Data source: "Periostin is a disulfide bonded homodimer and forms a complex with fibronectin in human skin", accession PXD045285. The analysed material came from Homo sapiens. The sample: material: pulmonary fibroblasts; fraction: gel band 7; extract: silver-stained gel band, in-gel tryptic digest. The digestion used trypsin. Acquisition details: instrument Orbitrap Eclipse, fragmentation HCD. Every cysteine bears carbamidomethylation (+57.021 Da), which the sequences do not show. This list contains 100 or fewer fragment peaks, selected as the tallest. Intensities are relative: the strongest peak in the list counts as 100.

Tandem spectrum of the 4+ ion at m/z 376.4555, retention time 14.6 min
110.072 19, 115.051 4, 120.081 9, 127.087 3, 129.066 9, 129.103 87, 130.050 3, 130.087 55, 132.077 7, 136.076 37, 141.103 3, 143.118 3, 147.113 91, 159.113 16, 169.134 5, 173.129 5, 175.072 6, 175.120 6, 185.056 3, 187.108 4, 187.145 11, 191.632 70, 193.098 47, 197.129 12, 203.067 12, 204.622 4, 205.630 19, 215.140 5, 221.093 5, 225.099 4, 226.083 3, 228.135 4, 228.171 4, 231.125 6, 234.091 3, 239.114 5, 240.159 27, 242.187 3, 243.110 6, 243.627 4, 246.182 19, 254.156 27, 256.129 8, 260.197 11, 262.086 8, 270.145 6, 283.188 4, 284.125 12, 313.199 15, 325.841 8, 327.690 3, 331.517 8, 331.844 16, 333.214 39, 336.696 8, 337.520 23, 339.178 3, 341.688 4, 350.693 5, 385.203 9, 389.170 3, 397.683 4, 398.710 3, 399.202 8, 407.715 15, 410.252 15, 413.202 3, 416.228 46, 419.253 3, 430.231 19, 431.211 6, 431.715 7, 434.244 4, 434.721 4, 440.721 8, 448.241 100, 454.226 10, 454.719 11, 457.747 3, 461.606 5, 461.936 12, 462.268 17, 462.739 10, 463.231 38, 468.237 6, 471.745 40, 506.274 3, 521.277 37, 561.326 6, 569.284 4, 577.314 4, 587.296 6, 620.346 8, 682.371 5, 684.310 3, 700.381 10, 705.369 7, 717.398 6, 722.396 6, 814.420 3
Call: GYKHTLNQIDSVK 0.99
Modifications: none
Formula: C66H107N19O21
Calculated monoisotopic mass: 1501.7889 Da
Bond coverage: 10 of 12
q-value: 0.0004
Protein's organism: Bos taurus
Fragment ions: H immonium at 110.072, y1-H2O at 129.103, y1-NH3 at 130.087, Y immonium at 136.076, y1 at 147.113, internal SV-CO at 159.113, internal DS-CO at 175.072, internal DS-H2O at 185.056, internal SV at 187.108, internal TL-CO at 187.145, a2 at 193.098, internal TL-H2O at 197.129, internal DS at 203.067, internal TL at 215.140, b2 at 221.093, internal LN at 228.135, y2-H2O at 228.171, internal HT at 239.114, internal NQ at 243.110, b4++ at 243.627, y2 at 246.182, y3 at 333.214, b6-H2O++ at 341.688, b6++ at 350.693, b7-H2O++ at 398.710, b7-NH3++ at 399.202, b7++ at 407.715, y4-H2O at 430.231, y4-NH3 at 431.211, y4 at 448.241, b8-H2O++ at 462.739, b8-NH3++ at 463.231, b4-H2O at 468.237, b8++ at 471.745, y5 at 561.326, b5-H2O at 569.284, b5 at 587.296, b6-H2O at 682.371, b6 at 700.381, b7 at 814.420